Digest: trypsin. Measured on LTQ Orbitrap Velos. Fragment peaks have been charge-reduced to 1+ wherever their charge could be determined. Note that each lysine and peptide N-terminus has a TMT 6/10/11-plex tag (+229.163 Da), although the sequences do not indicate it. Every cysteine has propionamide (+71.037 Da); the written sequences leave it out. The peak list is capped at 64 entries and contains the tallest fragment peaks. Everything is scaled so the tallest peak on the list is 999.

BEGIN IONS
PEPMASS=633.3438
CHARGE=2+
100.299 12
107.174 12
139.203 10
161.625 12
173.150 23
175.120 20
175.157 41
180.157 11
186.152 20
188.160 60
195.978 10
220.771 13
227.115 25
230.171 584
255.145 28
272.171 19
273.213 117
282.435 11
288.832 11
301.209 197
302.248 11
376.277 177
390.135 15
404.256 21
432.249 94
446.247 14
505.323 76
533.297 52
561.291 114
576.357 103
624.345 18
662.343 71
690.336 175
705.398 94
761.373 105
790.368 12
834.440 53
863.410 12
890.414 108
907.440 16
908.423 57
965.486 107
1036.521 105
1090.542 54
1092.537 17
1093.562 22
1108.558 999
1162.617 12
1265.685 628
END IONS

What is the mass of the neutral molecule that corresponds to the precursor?
From (m/z − 1.00728) × 2 we get 1264.673 Da.

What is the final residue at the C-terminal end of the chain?
Lysine (K)

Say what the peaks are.
y1 +K = 376.277, y2 +E = 505.323, y3 +A = 576.357, y4 +E = 705.398, y5 +E = 834.440, y6 +M = 965.486, b1 +A = 301.209, b2 +M = 432.249, b3 +E = 561.291, b4 +E = 690.336, b5 +A = 761.373, b6 +E = 890.414, a1 = 273.213, a2 = 404.256, a3 = 533.297, a4 = 662.343, p-H2O++ = 624.345, p = 1265.685, internal-MEE = 390.135, intact tag = 230.171

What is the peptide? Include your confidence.
AMEEAEK [99%]

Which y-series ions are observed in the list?
y1, y2, y3, y4, y5 and y6.

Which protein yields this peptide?
Voltage-dependent calcium channel beta subunit-associated regulatory protein (Cbarp, Q66L44), residues 79 to 85.

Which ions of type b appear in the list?
b1, b2, b3, b4, b5 and b6.